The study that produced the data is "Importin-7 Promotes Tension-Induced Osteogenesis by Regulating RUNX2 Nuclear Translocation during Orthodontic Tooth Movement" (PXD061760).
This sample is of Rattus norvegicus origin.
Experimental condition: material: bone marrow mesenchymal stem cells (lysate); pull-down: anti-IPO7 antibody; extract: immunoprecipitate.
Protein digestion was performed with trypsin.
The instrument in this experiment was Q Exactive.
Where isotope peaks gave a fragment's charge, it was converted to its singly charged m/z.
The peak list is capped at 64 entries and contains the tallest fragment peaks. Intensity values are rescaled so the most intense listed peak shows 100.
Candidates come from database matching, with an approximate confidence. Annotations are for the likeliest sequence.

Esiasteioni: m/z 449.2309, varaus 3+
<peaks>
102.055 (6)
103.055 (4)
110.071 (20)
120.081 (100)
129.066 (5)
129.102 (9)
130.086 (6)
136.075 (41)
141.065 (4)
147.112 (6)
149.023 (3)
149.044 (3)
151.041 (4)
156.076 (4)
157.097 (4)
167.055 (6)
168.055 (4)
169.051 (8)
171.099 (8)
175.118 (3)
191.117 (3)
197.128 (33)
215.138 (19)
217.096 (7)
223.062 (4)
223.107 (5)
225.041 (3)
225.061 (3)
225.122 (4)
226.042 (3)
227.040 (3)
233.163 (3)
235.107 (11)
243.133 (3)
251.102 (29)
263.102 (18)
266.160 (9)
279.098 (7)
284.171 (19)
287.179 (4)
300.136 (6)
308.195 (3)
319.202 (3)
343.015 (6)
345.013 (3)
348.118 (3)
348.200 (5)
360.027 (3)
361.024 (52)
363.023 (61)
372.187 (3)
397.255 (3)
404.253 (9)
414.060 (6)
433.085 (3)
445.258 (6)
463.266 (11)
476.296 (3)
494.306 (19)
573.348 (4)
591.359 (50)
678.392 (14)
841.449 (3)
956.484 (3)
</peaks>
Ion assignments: y1 (147.112); y2 (284.171); y3 (397.255); y4 (494.306); y5 (591.359); y6 (678.392); y7 (841.449); y8 (956.484); b2 (243.133); y1-H2O (129.102); y1-NH3 (130.086); y2-H2O (266.160); y4-H2O (476.296); b2-H2O (225.122); b3-H2O (372.187); a1 (102.055); a2 (215.138); int YS-CO (223.107); int FD-CO (235.107); int YS (251.102); int FD (263.102); int DY (279.098); int PPL (308.195); int PLH (348.200); int PPLH (445.258); immonium H (110.071); immonium F (120.081); immonium Y (136.075)
Match: ELFDYSPPLHK
Estimated confidence: 99%
Elemental formula: C64H92N14O18
Calculated mass: 1344.6714 Da
Matched intensity: 59%
Backbone bonds with an ion: 9 of 10
Observed mass: 1344.671 Da